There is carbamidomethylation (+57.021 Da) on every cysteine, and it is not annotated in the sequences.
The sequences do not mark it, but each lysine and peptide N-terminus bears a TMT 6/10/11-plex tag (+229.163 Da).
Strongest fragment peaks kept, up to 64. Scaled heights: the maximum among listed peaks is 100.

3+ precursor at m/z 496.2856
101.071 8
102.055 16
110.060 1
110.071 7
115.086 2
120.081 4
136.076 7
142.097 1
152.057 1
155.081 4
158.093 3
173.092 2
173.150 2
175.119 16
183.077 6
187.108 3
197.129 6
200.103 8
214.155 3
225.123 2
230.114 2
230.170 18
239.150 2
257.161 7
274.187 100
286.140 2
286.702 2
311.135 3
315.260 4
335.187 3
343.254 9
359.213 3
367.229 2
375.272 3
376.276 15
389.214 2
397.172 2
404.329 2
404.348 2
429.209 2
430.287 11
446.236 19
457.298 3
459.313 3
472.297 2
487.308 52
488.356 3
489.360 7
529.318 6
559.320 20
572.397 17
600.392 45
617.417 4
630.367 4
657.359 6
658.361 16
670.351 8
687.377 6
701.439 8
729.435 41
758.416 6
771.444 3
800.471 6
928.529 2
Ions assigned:
| m/z | ion |
|---|---|
| 175.119 | y1 +R |
| 274.187 | y2 +V |
| 389.214 | y3 +D |
| 446.236 | y4 +G |
| 559.320 | y5 +L |
| 687.377 | y6 +Q |
| 758.416 | y7 +A |
| 343.254 | b1 +I |
| 430.287 | b2 +S |
| 487.308 | b3 +G |
| 600.392 | b4 +I |
| 729.435 | b5 +E |
| 800.471 | b6 +A |
| 928.529 | b7 +Q |
| 158.093 | y1-NH3 |
| 257.161 | y2-NH3 |
| 429.209 | y4-NH3 |
| 670.351 | y6-NH3 |
| 335.187 | y6-H2O²⁺ |
| 315.260 | a1 |
| 459.313 | a3 |
| 572.397 | a4 |
| 701.439 | a5 |
| 200.103 | AQ internal |
| 286.140 | LGD internal |
| 101.071 | imm Q |
| 102.055 | imm E |
| 230.170 | whole tag |
Plausible peptides:
1. ISGIEAQLGDVR (0.99)
PTMs: only the fixed ones
Monoisotopic mass: 1485.8354 Da
Mass error: -0.3 ppm
Matched intensity: 76%
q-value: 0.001
Organism: Homo sapiens
Specificity: one end was not made by the enzyme
Residues the ladder does not order: none

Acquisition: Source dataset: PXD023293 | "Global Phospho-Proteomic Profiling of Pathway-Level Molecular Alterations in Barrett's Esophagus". Organism(s): Homo sapiens. Sample details: material: esophageal biopsy; multiplexed: Barrett's esophagus, paired adjacent normal and non-Barrett's control biopsies. The proteins underwent trypsin digestion. Data were collected on Q Exactive HF-X. Peaks come from MaxQuant's processed lists, in which most multiply charged fragments are given as 1+.